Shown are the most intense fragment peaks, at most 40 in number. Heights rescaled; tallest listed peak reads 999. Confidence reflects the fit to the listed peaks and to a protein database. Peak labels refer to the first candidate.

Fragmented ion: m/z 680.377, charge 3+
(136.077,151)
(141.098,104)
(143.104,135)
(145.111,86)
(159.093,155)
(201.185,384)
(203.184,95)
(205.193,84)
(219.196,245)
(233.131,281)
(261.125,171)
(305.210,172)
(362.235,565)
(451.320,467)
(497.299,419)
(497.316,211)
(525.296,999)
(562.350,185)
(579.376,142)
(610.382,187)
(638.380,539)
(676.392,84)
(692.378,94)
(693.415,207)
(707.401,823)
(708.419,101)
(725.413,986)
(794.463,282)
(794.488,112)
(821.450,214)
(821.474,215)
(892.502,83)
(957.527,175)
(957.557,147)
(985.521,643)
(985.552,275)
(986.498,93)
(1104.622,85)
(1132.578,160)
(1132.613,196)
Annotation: 451.32 [y1 +K[+304.2054]], 579.38 [y2 +Q], 693.42 [y3 +N], 794.46 [y4 +T], 362.24 [b1 +[+304.2054]-G], 525.30 [b2 +Y], 638.38 [b3 +I], 725.41 [b4 +S], 985.52 [b6 +PY], 1132.61 [b7 +F], 562.35 [y2-NH3], 676.39 [y3-NH3], 692.38 [y9-H2O++], 707.40 [b4-H2O], 497.30 [a2], 610.38 [a3], 957.53 [a6], 261.13 [internal PY], 136.08 [immonium Y], 305.21 [tag ion]
Suggested sequence: [+304.2054]-GYISPYFITNQK[+304.2054] - confident, 99%
Modified residues: an iTRAQ 8-plex tag on the N-terminus and an iTRAQ 8-plex tag on K12
Calculated mass: 2038.1349 Da
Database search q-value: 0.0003

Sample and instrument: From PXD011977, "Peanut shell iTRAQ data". Organism(s): Arachis hypogaea. Sample conditions: run type: fraction series; material: shell; extract: high-pH reversed-phase peptide fraction; itraq channels: mixed treatment conditions. Proteolysis: trypsin. The spectra were recorded on TripleTOF 5600.